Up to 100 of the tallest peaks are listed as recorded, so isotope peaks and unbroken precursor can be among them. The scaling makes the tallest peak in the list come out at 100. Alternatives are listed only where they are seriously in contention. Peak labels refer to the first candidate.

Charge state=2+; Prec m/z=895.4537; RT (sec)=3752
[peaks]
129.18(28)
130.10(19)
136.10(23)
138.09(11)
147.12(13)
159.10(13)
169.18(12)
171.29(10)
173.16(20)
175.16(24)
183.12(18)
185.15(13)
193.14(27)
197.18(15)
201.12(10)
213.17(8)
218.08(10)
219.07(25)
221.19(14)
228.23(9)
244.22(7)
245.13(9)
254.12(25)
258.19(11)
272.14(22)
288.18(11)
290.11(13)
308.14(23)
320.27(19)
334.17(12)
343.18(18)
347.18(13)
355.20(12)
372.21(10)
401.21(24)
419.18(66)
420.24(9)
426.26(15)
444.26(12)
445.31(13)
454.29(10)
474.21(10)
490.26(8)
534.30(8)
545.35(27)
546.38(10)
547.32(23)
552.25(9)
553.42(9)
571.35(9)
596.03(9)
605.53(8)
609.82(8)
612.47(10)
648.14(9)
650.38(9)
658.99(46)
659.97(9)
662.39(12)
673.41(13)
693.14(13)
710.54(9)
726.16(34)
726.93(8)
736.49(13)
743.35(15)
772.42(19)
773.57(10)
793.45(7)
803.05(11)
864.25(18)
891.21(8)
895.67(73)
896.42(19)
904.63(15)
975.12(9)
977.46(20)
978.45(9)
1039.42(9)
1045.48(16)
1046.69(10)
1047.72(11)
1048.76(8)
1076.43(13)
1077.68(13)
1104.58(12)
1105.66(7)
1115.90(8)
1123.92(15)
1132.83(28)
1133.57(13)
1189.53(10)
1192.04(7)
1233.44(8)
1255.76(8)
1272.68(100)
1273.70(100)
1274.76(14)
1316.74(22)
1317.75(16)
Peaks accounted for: a2 = 173.16 | y1 = 175.16 | b2-H2O = 183.12 | b2 = 201.12 | a3 = 244.22 | b3-H2O = 254.12 | b3 = 272.14 | y3 = 347.18 | b4-H2O = 401.21 | b4 = 419.18 | b4 13C = 420.24 | a5 = 490.26 | y5 = 547.32 | y6 = 662.39 | y8 = 864.25 | y9 = 977.46 | y9 13C = 978.45 | y10 = 1076.43 | y12-NH3 = 1255.76 | y12 = 1272.68 | y12 13C = 1273.70
Best hit: VTAM[+15.9949]VPVVLSDDAETAR - 0.99
Modifications: oxidation on M4 | Molecular formula: C75H128N20O28S | Theoretical neutral mass: 1788.8928 Da | Intensity explained: 33% | Backbone bonds with an ion: 11 of 16 | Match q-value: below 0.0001 | Neutral mass: 1788.893 Da | Residues the ladder does not order: V1-T2, P6-V7, S10-D11, A13-E14, T15-A16

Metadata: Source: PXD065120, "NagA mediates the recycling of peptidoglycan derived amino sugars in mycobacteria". Organism: Mycolicibacterium smegmatis. Sample conditions: material: whole cells; medium: Middlebrook 7H9; time: mid-exponential phase (OD600 0.8); genotype: wild type. Cleaved with trypsin. Instrument = Orbitrap Fusion. MS2 resolution: low (0.5 m/z tolerance).